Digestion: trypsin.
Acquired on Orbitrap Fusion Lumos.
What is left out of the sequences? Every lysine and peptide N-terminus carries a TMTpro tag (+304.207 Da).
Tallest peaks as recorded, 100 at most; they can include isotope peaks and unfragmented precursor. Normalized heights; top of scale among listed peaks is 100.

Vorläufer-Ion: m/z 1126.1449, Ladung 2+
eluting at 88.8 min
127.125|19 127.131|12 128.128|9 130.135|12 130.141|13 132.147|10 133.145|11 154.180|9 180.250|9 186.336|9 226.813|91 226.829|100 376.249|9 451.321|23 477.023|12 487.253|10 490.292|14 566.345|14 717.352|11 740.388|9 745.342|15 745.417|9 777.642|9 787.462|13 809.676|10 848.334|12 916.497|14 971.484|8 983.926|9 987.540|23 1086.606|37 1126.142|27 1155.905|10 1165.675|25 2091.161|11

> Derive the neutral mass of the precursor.
It comes to 2250.275 Da, via (m/z − 1.00728) × 2.

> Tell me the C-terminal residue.
Lysine (K).

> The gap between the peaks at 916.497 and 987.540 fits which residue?
The residue matching the gap of 71.043 is alanine (A), residue mass 71.037.

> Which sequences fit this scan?
#1 ANPSLEAVPFEILDK, probability 0.99

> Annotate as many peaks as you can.
451.321 y1, 566.345 y2, 1165.675 y7, 376.249 b1, 490.292 b2, 787.462 b5, 916.497 b6, 987.540 b7, 1086.606 b8, 1126.142 prec^2, 487.253 PFEI internal, 127.125 tag reporter, 127.131 tag reporter, 128.128 tag reporter, 130.135 tag reporter, 130.141 tag reporter, 132.147 tag reporter, 133.145 tag reporter

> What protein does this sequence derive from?
ABC-type lipoprotein transporter, permease protein (lolC2, Q6MIJ1), residues 239 to 253.

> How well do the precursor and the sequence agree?
Referenced to the computed m/z of 1126.1451, the error is -0.2 ppm.

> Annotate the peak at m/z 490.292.
The ion observed at m/z 490.292 is b2. It represents the first 2 residues (AN), charge 1+.